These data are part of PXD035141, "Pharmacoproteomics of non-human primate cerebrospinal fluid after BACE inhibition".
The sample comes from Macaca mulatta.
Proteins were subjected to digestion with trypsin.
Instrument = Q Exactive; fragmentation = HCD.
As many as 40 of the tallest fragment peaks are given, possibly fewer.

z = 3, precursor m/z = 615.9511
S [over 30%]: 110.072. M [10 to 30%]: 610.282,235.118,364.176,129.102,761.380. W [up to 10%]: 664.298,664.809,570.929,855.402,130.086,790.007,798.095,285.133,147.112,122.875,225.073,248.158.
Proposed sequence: HPFHWGGHEHSSTTTK
Estimated probability: 0.90
Alternatives: none
Modified residues: none; Chemical formula: C82H112N26O24; Monoisotopic mass: 1844.8343 Da; Mass error: -1.5 ppm; Matched intensity: 82%; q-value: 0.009; Observed mass: 1844.831 Da; Order not shown by the fragments: H1-P2, F3-H4, W5-E9, H10-T14
Peak annotations: 147.112 y1 +K, 248.158 y2 +T, 761.380 y7, 664.298 y12²⁺, 235.118 b2 +HP, 129.102 y1-H2O, 130.086 y1-NH3, 364.176 b3-H2O, 610.282 p-NH3³⁺, 285.133 FH internal, 110.072 imm. H